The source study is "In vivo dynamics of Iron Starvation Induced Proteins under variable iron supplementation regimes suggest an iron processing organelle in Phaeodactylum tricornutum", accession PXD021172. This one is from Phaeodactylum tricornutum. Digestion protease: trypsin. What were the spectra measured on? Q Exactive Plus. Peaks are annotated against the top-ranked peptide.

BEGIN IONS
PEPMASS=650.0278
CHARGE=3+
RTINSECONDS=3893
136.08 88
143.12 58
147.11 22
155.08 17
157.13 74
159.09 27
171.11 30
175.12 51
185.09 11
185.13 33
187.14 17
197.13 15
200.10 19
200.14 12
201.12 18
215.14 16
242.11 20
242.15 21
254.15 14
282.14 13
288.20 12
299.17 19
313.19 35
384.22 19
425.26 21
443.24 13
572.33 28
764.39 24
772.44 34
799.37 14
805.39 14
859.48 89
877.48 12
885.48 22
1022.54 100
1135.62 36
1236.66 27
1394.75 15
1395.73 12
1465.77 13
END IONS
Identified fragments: 175.12: y1 +R; 288.20: y2 +L; 425.26: y3 +H; 572.33: y4 +F; 772.44: y6 +SL; 859.48: y7 +S; 1022.54: y8 +Y; 1135.62: y9 +L; 1394.75: y12 +GTT; 1465.77: y13 +A; 185.13: b2 +AL; 313.19: b3 +Q; 384.22: b4 +A; 157.13: a2; 143.12: int(AV-28); 171.11: int(AV); 187.14: int(TL-28); 197.13: int(TL-18); 200.10: int(QA); 201.12: int(SL); 215.14: int(TL); 242.15: int(LQ); 299.17: int(QAV); 136.08: imm(Y)
Interpretation: ALQAVAGTTLYSSLFHLR
Chance of being right: 0.99
Other candidates: -
Calculated mass: 1947.0578 Da | Precursor error: +1.9 ppm | Share of listed intensity explained: 76% | Bonds covered: 13 of 17 | Taxon: Phaeodactylum tricornutum | Neutral mass: 1947.062 Da